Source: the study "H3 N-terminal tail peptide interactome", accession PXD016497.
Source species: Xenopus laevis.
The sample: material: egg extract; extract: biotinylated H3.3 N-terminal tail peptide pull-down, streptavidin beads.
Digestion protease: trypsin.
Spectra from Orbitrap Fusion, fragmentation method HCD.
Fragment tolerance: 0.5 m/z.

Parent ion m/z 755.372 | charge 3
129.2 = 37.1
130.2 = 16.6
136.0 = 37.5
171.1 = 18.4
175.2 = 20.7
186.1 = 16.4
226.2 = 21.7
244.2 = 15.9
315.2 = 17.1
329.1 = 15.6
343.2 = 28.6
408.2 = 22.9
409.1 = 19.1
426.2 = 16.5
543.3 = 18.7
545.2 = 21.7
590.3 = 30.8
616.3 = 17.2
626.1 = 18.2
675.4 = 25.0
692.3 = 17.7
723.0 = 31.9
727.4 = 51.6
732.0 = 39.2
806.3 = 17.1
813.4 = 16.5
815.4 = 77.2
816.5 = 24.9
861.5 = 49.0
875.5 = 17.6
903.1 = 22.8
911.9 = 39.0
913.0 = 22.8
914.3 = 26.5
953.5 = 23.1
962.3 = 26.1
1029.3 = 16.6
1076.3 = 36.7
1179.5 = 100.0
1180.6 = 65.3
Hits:
1) IGGDVTGGVNNTPEFNFGGQKR | very high
Chemical formula: C97H150N30O33
Matched intensity: 48%
Backbone bonds with an ion: 11 of 21
Protein match: KH-type splicing regulatory protein S homeolog isoform X1 (khsrp.S, A0A8J0U2Y3)
Species: Xenopus laevis
Order taken from the database: G3-D4, G7-T12, P13-E14, G18-K21
Interpreted peaks: 171.1 b2, 175.2 y1, 315.2 a4, 343.2 b4, 543.3 b6 or b12(2+), 545.2 y5, 590.3 y10(2+), 675.4 y6-17, 692.3 y6, 806.3 y7, 861.5 y16(2+), 903.1 y17-18(2+), 911.9 y17(2+), 953.5 y8, 1076.3 y21(2+), 1179.5 y10, 1180.6 y10 iso1